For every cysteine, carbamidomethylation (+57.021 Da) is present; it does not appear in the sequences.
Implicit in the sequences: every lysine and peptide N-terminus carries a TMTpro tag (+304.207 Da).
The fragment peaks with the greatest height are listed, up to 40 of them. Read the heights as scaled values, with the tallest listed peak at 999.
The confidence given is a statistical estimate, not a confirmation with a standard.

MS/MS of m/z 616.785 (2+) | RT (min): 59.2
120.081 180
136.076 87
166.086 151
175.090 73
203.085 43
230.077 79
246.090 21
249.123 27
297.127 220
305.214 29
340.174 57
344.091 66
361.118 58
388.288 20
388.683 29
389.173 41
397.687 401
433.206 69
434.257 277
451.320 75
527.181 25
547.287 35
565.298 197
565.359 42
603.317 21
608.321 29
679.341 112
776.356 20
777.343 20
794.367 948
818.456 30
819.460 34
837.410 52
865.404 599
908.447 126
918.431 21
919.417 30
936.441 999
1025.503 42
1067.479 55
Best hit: EMNDAAMF - very strong, 99%
Mods: only the fixed ones | Chemical formula: C46[13C]7H82N10[15N]2O17S2 | Bond coverage: 7 of 7 | Species: Mus musculus | Observed mass: 1231.555 Da | Peptide ends: one end was not made by the enzyme
Fragment assignments: imm(F) at 120.081 | y1 at 166.086 | AM-CO internal at 175.090 | AM internal at 203.085 | ND internal at 230.077 | MN internal at 246.090 | y2 at 297.127 | intact tag at 305.214 | MND internal at 361.118 | b1 at 434.257 | b2-H2O at 547.287 | b2 at 565.298 | b3 at 679.341 | b4-H2O at 776.356 | b4-NH3 at 777.343 | b4 at 794.367 | a5 at 837.410 | b5 at 865.404 | a6 at 908.447 | b6-H2O at 918.431 | b6-NH3 at 919.417 | b6 at 936.441 | b7 at 1067.479

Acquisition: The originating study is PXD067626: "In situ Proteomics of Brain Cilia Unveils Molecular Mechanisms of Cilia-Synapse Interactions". The biological source of the sample is Mus musculus. Conditions of this sample: extract: streptavidin-enriched biotinylated proteins; fraction: fraction 3. Proteolysis: trypsin. The data were collected using HCD fragmentation.